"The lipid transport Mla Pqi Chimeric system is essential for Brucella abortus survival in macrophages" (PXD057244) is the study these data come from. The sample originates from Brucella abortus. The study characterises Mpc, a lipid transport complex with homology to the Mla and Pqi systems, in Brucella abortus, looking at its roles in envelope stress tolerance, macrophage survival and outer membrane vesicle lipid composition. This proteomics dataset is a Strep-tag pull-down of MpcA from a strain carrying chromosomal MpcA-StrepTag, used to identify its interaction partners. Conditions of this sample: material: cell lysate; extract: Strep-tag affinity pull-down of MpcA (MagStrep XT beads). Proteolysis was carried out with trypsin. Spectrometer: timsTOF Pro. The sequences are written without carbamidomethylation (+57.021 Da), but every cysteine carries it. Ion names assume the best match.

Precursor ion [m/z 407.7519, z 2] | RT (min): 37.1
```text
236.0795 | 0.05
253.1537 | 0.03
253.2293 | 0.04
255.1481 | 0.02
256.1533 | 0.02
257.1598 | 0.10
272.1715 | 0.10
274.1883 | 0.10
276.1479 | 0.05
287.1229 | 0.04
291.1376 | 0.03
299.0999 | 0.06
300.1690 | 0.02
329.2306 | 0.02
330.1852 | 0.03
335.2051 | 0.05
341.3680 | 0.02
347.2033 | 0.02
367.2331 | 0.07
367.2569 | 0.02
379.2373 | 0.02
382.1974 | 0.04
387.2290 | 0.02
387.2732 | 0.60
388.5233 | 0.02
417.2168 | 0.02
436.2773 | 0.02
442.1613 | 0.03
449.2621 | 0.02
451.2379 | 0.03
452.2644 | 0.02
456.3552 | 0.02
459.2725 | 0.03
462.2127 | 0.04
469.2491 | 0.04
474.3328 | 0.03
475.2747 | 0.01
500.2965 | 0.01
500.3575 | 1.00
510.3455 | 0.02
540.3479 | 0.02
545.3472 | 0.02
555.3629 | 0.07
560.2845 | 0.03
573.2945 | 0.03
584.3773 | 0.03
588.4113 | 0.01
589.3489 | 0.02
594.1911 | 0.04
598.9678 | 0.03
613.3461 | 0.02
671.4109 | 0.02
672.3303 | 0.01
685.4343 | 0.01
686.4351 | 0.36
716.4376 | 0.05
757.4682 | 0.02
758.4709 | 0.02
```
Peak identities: 274.1883 is y2+ +VR | 387.2732 is y3+ +L | 500.3575 is y4+ +I | 686.4351 is y5+ +W | 757.4682 is y6+ +A | 379.2373 is y6++ | 257.1598 is y2-NH3+ | 335.2051 is y5-NH3++ | 300.1690 is int. WI
Interpretation: GAWILVR
Reliability: 99%
Modified residues: none; Mass error: +3.8 ppm; Explained intensity: 60%; Cleavages seen: 5 of 6; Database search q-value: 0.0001; Source protein: Large ribosomal subunit protein uL3 (rplC, Q57CQ8); Protein positions: 199-205; Protein's organism: Brucella abortus; Precursor neutral mass: 813.489 Da; Order taken from the database: V6-R7